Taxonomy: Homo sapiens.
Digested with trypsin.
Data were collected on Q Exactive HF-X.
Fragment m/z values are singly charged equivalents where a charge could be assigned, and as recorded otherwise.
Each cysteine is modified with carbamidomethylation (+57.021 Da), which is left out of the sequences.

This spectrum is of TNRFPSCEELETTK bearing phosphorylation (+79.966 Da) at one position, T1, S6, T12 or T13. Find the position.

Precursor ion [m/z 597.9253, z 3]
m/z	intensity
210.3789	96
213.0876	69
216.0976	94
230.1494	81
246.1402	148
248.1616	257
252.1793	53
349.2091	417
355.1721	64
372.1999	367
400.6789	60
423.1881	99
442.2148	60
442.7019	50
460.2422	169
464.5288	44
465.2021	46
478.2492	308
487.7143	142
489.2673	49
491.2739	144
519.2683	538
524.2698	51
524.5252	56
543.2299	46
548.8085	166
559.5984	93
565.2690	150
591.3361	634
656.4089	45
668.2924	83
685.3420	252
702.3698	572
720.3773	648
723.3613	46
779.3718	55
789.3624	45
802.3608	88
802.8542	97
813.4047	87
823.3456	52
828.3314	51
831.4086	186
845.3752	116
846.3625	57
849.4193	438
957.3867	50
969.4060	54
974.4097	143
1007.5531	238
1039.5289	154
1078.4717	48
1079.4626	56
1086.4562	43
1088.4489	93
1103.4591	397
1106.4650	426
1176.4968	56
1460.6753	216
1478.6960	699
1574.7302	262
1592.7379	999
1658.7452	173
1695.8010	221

Localization to S6 is in line with b2 at 216.0976, b3 at 372.1999 and b4 at 519.2683; localization to T1 is not. The fragment evidence, y5 at 591.3361, y6 at 720.3773 and y7 at 849.4193, agrees with S6 but not with T12. Take y5 at 591.3361, y6 at 720.3773 and y7 at 849.4193: this evidence fits S6 and not T13. TNRFPS(+79.97)CEELETTK, with S6 as the site.

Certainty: 0.99
Fragment assignments: {"248.1616": "y2", "349.2091": "y3", "478.2492": "y4", "591.3361": "y5", "720.3773": "y6", "849.4193": "y7", "216.0976": "b2", "372.1999": "b3", "519.2683": "b4", "823.3456": "b13++", "230.1494": "y2-H2O", "460.2422": "y4-H2O", "702.3698": "y6-H2O", "831.4086": "y7-H2O", "1078.4717": "y9-H3PO4", "1478.6960": "y12-H3PO4", "1592.7379": "y13-H3PO4", "355.1721": "b3-NH3", "685.3420": "b6-H3PO4", "845.3752": "b7-H3PO4", "423.1881": "b7-H3PO4++", "974.4097": "b8-H3PO4", "487.7143": "b8-H3PO4++", "1103.4591": "b9-H3PO4", "491.2739": "a4", "565.2690": "p-H3PO4+++"}